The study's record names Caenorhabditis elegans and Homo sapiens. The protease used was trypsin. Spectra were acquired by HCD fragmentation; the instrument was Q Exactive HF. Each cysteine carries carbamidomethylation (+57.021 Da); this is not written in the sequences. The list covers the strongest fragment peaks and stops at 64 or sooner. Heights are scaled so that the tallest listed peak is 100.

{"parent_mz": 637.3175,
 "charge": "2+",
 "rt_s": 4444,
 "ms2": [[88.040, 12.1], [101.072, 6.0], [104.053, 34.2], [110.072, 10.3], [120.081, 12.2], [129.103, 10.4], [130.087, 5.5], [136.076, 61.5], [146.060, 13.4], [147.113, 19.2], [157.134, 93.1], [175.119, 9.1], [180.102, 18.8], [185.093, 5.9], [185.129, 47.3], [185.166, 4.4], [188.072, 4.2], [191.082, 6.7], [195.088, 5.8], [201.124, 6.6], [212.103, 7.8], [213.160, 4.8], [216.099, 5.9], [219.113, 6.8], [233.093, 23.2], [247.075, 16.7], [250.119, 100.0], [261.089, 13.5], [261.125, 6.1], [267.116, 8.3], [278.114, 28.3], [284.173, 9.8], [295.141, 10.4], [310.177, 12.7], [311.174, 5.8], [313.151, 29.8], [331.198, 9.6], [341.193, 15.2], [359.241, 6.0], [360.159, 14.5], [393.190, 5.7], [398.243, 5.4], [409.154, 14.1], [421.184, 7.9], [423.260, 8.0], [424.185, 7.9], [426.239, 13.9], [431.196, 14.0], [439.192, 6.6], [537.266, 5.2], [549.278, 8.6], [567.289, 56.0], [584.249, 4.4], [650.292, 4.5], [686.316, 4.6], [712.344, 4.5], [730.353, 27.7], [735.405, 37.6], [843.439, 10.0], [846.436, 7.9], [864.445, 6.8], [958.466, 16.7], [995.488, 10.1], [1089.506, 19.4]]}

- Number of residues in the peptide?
  Residues: 11.

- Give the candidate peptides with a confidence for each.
  AIMDIYPEGHK [confident]

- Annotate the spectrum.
  y1 = 147.113; y2 = 284.173; y3 = 341.193; y5 = 567.289; y6 = 730.353; y7 = 843.439; y8 = 958.466; y9 = 1089.506; b2 = 185.129; b4 = 431.196; y1-H2O = 129.103; y1-NH3 = 130.087; y5-H2O = 549.278; y6-H2O = 712.344; a2 = 157.134; int GH = 195.088; int MD = 247.075; int YP = 261.125; int IMD = 360.159; int PEGH = 421.184; D immonium = 88.040; M immonium = 104.053; H immonium = 110.072; Y immonium = 136.076
Likely also present: NYMEPSQIYK, 2+, precursor 636.80. Ions: b2 = 278.114; y2 = 310.177; b3 = 409.154; y3 = 423.260; y6 = 735.405; y7 = 864.445; y8 = 995.488